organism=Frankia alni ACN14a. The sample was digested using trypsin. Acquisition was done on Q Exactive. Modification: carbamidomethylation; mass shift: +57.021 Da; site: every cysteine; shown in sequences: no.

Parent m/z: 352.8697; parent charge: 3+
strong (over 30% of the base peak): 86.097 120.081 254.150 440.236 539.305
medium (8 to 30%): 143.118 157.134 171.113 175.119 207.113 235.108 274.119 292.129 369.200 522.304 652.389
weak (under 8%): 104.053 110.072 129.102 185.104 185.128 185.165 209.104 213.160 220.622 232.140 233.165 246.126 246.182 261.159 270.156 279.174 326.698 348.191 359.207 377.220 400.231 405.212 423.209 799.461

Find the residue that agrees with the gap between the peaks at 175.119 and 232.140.
Taking the difference yields 57.021, in agreement with glycine (G), residue mass 57.021.

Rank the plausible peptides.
{"LGSFLVAHGR": "confident"}

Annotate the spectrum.
- y1, 175.12
- y2, 232.14
- y3, 369.20
- y3(2+), 185.10
- y4, 440.24
- y4(2+), 220.62
- y5, 539.31
- y5(2+), 270.16
- y6, 652.39
- y6(2+), 326.70
- y7, 799.46
- y7(2+), 400.23
- b2, 171.11
- b4, 405.21
- y4-17, 423.21
- a2, 143.12
- a4, 377.22
- int LV-28, 185.17
- int SF-28, 207.11
- int AH, 209.10
- int LV, 213.16
- int FL-28, 233.17
- int SF, 235.11
- int FL, 261.16
- int GSF-18, 274.12
- int GSF, 292.13
- int SFL, 348.19
- imm(L/I), 86.10
- imm(H), 110.07
- imm(F), 120.08

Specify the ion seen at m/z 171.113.
What appears at m/z 171.113 is b2, namely the first 2 residues (LG), charge 1+.

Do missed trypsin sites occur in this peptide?
No site was missed.

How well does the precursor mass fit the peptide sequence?
Calculated m/z: 352.8698; error: -0.3 ppm.

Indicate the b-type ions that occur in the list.
b2 and b4.